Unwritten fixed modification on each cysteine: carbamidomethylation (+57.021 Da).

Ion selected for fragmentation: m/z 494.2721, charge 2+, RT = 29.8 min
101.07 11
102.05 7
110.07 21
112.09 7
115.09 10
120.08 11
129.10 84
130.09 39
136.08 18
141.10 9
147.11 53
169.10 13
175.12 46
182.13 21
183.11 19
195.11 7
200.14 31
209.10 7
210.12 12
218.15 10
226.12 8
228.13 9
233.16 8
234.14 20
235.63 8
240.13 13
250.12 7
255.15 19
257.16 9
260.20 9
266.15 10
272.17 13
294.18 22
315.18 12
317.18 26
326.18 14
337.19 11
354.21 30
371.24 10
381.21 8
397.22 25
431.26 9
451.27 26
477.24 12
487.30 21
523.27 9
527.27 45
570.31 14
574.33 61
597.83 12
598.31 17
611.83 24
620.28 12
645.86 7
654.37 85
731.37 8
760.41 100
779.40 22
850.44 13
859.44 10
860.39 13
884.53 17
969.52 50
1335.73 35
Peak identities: 101.07 is a1 | 112.09 is immonium R-NH3 | 175.12 is y1 | 200.14 is a2 | 210.12 is b2-H2O | 228.13 is b2 | 255.15 is y2-NH3 | 272.17 is y2 | 487.30 is y4 | 574.33 is y5 | 760.41 is y6
First choice: QVWSSKPR
Confidence in the match: very high
Modifications: none
Molecular formula: C44H70N14O12
Precursor error: -0.1 ppm
Intensity explained: 24%
Bond coverage: 5 of 7
Measured neutral mass: 986.530 Da
Residues whose order the peaks leave open: Q1-V2, S5-K6

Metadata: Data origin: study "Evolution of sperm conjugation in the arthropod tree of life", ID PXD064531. Recorded for this sample: organism: Cuerna striata; material: spermatostyles (pooled from several males); extract: SDS-PAGE gel slice, in-gel tryptic digest; fraction: gel slice 2. Digestion was done with trypsin. MS instrument: Orbitrap Fusion Lumos.